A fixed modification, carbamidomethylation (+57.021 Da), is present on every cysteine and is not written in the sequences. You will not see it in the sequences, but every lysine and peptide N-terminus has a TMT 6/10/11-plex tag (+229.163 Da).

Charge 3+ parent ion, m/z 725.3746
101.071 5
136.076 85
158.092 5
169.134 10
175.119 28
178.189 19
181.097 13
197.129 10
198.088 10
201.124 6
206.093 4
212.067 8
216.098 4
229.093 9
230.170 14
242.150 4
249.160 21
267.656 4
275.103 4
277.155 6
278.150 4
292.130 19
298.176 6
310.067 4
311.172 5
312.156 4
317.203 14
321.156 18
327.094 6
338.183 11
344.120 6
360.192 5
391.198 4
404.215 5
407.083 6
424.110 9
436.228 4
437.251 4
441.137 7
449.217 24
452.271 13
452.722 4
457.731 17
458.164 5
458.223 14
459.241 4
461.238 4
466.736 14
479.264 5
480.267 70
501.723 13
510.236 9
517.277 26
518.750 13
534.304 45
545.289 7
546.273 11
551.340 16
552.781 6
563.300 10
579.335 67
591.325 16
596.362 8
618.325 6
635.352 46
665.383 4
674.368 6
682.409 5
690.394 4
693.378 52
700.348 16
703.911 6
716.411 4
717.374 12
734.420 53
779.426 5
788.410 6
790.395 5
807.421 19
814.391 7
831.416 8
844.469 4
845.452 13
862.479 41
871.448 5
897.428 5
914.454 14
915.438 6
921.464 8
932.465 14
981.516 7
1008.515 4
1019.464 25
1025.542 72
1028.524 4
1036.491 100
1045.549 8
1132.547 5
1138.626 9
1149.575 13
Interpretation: SYVNNNDIYQVTPVYR, firm
Elemental formula: C95[13C]4H149N24[15N]O30
Precursor error: +0.6 ppm
Share of listed intensity explained: 70%
Bond coverage: 15 of 15
Protein's organism: Homo sapiens
Residues the ladder does not order: none
Interpreted peaks:
imm(Q)	101.071
imm(Y)	136.076
y1-NH3	158.092
internal PV-CO	169.134
y1	175.119
internal PV	197.129
internal VT	201.124
internal NN	229.093
tag ion	230.170
internal IY-CO	249.160
y4++	267.656
internal IY	277.155
internal YQ	292.130
internal VTP	298.176
b1	317.203
y2-NH3	321.156
y2	338.183
internal NND	344.120
internal PVY	360.192
internal YQV	391.198
y3	437.251
a2	452.271
internal NNND	458.164
internal TPVY	461.238
b2	480.267
y4-NH3	517.277
y4	534.304
a3	551.340
b3	579.335
y5-NH3	618.325
y5	635.352
a4	665.383
b4	693.378
y6-H2O	716.411
y6	734.420
a5	779.426
b5-NH3	790.395
b5	807.421
y7-H2O	844.469
y7-NH3	845.452
y7	862.479
b6	921.464
y8-NH3	1008.515
b7-NH3	1019.464
y8	1025.542
b7	1036.491
b8-NH3	1132.547
y9	1138.626
b8	1149.575

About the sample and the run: The sample originates from Homo sapiens. Proteins were cut into peptides with trypsin. Acquired on Q Exactive with HCD.